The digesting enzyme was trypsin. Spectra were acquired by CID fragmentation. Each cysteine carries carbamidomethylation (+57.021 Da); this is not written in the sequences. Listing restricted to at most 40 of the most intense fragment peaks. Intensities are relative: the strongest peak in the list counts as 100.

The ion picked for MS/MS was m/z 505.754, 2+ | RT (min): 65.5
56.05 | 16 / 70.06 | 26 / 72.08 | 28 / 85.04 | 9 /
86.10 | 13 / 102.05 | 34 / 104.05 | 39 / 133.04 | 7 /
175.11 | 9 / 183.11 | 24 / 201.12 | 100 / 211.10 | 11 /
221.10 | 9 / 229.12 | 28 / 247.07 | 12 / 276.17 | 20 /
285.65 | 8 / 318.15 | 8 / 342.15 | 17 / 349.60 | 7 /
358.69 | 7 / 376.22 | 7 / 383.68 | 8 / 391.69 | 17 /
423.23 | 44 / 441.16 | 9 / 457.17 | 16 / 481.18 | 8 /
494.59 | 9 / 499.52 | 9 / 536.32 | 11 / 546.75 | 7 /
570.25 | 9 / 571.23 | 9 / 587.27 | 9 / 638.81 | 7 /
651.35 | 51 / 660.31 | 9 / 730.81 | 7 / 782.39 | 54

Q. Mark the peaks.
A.
m/z 201.12: a2
m/z 782.39: y6
m/z 651.35: y5
m/z 423.23: y3
m/z 104.05: imm(M)
m/z 102.05: a1
m/z 72.08: imm(V)
m/z 229.12: b2
m/z 276.17: y2
m/z 391.69: y6++
m/z 342.15: b3-H2O
m/z 457.17: b4-H2O
m/z 86.10: imm(L/I)
m/z 247.07: int MD
m/z 536.32: y4
m/z 211.10: b2-H2O
m/z 570.25: b5-H2O

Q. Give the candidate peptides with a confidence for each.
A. EVMDLFTR, very strong

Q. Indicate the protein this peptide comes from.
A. Phosphonate ABC transporter permease (phnD2, I3R6I4), residues 54 to 61.

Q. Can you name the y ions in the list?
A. y2, y3, y4, y5 and y6.

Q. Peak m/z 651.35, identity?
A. m/z 651.35, ion y5, the last 5 residues (DLFTR), charge 1+.